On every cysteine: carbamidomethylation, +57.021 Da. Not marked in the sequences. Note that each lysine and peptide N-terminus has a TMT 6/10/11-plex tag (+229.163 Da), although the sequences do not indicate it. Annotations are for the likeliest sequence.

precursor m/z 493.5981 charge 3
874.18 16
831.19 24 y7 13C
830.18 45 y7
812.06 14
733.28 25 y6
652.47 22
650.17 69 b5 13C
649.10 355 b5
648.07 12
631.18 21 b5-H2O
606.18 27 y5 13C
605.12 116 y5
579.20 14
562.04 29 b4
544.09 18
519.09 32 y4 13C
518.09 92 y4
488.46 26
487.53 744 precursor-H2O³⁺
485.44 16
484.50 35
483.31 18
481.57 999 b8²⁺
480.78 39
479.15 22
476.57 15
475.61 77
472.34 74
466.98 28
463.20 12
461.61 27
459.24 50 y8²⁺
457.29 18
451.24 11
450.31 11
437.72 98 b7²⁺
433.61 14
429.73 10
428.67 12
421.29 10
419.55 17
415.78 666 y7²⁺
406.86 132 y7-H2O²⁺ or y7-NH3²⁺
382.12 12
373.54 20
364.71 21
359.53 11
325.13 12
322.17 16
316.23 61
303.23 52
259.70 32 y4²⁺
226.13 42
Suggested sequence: SGTSSPQSPVFR (prob. 0.99)
Modified residues: only the fixed ones | Protein: Actin filament-associated protein 1 (Afap1, Q80YS6) | Residues: 662-673

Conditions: Biological source: Mus musculus. The proteins were cleaved with trypsin. Tandem mass spectra were obtained by CID. Expect fragment mass errors of up to 0.5 m/z.